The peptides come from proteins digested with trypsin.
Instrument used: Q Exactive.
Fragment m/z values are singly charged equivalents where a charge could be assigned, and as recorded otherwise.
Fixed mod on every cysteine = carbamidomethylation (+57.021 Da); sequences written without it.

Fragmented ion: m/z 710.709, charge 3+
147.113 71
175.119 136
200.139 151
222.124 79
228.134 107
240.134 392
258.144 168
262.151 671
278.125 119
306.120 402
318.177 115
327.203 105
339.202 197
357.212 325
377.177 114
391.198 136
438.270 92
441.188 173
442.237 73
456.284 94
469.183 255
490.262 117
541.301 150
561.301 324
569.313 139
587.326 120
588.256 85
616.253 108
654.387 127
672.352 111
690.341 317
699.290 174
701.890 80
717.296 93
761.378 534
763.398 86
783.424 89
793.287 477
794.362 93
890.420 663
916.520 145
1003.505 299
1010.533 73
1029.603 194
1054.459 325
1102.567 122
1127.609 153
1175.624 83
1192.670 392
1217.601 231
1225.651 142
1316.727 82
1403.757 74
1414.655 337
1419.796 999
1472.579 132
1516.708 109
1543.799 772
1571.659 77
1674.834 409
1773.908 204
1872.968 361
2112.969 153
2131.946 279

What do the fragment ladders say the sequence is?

The precursor sits at m/z 710.709 with charge 3+, so the neutral mass is 2129.105 Da.

y-ion ladder, read starting at the C-terminus, from H2O plus a proton (19.018):
y1 175.119: +156.101 = R
y2 262.151: +87.032 = S
y3 377.177: +115.026 = D
y4 490.262: +113.085 = L/I
y5 561.301: +71.039 = A
y6 690.341: +129.040 = E
y7 761.378: +71.037 = A
y8 890.420: +129.042 = E
y9 1003.505: +113.085 = L/I
y10 1102.567: +99.062 = V
y11 1217.601: +115.034 = D
y(n) 1543.799: +326.198 = a gap of unknown composition
y(n) 1674.834: +131.035 = M
y(n) 1773.908: +99.074 = V
y(n) 1872.968: +99.060 = V
Step from the last y ion to MH+: 257.14 = perhaps E + K, or R + T (order unknown)

b fragments, read from the N-terminus, starting with one proton (1.007):
b2 258.144: +257.137 = perhaps E + K, or R + T (order unknown)
b3 357.212: +99.068 = V
b4 456.284: +99.072 = V
b5 587.326: +131.042 = M
b(n) 1127.609: +540.283 = a gap of unknown composition

What the steps support is <257.137>VVM<326.198>DVLEAEALDSR; they leave the rest open. L stands for leucine or isoleucine, which have the same mass.

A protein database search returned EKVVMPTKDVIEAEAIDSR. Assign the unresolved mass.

The gap of 257.137 is EK, calculated 257.138.
The gap of 326.198 is PTK, calculated 326.195.
The peptide's calculated mass is 2129.104 Da.

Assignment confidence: near certain, 99%
Annotated peaks: {"175.119": "y1+", "262.151": "y2+", "377.177": "y3+", "490.262": "y4+", "561.301": "y5+", "690.341": "y6+", "761.378": "y7+", "890.420": "y8+", "1003.505": "y9+", "1102.567": "y10+", "1217.601": "y11+", "1543.799": "y14+", "1674.834": "y15+", "1773.908": "y16+", "1872.968": "y17+", "258.144": "b2+", "357.212": "b3+", "456.284": "b4+", "587.326": "b5+", "1127.609": "b10+", "763.398": "y14-H2O++", "240.134": "b2-H2O+", "339.202": "b3-H2O+", "438.270": "b4-H2O+", "569.313": "b5-H2O+", "1010.533": "b9-H2O+", "327.203": "internal PTK", "541.301": "internal PTKDV"}